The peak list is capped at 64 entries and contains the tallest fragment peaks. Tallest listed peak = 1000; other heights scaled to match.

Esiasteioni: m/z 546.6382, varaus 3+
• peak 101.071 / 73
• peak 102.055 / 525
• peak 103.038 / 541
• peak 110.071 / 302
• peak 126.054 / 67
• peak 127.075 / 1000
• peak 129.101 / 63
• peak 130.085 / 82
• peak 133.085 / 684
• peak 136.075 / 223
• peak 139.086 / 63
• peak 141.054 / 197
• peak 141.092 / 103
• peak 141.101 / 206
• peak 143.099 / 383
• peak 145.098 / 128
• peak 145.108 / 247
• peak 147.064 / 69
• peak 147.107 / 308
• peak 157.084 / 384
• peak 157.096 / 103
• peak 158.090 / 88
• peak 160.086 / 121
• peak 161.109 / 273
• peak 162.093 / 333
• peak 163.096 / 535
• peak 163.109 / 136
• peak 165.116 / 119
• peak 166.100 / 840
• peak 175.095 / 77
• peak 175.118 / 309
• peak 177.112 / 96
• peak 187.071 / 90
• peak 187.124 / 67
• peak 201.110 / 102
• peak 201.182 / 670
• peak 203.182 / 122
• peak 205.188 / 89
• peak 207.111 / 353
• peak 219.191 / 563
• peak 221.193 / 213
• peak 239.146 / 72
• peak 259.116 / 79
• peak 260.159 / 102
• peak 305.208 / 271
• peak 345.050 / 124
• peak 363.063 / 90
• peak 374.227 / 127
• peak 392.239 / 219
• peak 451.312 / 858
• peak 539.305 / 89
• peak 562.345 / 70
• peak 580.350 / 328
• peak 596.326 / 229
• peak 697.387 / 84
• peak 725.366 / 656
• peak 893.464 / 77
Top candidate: [+304.2054]-SFGEVSFEK[+304.2054]
ID confidence: 0.99
PTMs: an iTRAQ 8-plex tag on the N-terminus and an iTRAQ 8-plex tag on K9
Calculated mass: 1636.8922 Da
Precursor mass error: +0.4 ppm
Matched intensity: 23%
Protein match: Caprin homolog (Capr, Q9I7D3)
Protein's organism: Drosophila melanogaster
Interpreted peaks: [(451.312, "y(1) +K[+304.2054]"), (580.350, "y(2) +E"), (392.239, "b(1) +[+304.2054]-S"), (539.305, "b(2) +F"), (596.326, "b(3) +G"), (725.366, "b(4) +E"), (562.345, "y(2)-H2O"), (102.055, "E immonium"), (305.208, "whole tag")]

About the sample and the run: Sampled organism(s): Drosophila melanogaster. Experimental condition: material: male reproductive system (testis, accessory gland, ejaculatory duct, ejaculatory bulb); extract: TiO2 phosphopeptide enrichment; mixed conditions: Wolbachia wMel-infected and uninfected males, 3 replicates each. Enzymatic digestion was performed using trypsin. For these measurements the instrument was Q Exactive HF and fragmentation was done by HCD.